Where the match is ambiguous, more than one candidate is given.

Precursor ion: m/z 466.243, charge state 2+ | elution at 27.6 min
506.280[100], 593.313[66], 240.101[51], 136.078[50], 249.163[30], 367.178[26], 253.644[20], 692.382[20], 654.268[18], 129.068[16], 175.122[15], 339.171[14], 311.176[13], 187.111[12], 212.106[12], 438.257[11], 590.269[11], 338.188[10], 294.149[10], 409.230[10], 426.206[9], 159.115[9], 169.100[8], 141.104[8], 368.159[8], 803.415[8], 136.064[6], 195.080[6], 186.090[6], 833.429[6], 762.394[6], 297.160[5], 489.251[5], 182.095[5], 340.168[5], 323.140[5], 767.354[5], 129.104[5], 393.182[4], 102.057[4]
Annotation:
y1	175.122
y2	338.188
y3	409.230
y4	506.280
y4++	253.644
y5	593.313
y5++	297.160
y6	692.382
b2	240.101
b3	339.171
b4	426.206
y4-NH3	489.251
y7-NH3	803.415
a2	212.106
a3	311.176
int PA-CO	141.104
int VS-CO	159.115
int PA	169.100
int VS	187.111
immonium E	102.057
immonium Y	136.078
Possible sequences:
1. [Glu->pyro-Glu]-EQVSPAYR - 75%

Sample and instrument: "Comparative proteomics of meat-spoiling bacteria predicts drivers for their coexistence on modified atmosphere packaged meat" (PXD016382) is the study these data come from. Recorded for this sample: material: bacterial cells; medium: meat simulation medium; time: exponential growth phase. enzyme=trypsin. Fragment spectra were generated by HCD and measured on Q Exactive HF-X.